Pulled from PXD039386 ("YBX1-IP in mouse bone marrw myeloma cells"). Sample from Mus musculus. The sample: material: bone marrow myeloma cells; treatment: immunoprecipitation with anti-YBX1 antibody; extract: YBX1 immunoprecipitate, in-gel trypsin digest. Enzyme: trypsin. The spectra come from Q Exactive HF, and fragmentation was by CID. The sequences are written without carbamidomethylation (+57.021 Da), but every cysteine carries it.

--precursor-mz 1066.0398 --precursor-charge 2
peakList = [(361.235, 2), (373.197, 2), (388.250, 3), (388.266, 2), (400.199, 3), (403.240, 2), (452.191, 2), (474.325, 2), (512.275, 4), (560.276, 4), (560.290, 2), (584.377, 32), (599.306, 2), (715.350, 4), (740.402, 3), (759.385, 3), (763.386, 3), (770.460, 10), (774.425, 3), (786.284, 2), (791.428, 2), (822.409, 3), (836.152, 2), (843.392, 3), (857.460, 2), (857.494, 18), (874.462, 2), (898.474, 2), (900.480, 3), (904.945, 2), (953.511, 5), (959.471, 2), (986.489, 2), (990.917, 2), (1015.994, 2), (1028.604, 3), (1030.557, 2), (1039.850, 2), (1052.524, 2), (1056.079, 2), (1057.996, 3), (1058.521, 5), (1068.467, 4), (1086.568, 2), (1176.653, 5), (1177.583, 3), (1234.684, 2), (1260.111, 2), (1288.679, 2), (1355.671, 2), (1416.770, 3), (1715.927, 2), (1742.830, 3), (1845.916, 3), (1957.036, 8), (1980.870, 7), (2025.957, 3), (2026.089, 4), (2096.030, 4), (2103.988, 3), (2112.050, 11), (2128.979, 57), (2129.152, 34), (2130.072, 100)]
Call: VWNISDQTCAVSWPVLQK (prob. 0.90)
Molecular formula: C96H147N25O28S; Error: +3.9 ppm; Explained intensity: 18%; Bond coverage: 8 of 17; Source protein: WD repeat and HMG-box DNA-binding protein 1 (Wdhd1, P59328); Position in protein: 162-179; Species: Mus musculus; Stretches of unproven order: V1-W2, I4-D6, T8-V11, P14-V15, L16-K18
Interpreted peaks: 388.250: y3, 400.199: b3, 584.377: y5, 715.350: b6, 770.460: y6, 843.392: b7, 857.494: y7, 1288.679: y11, 1845.916: y16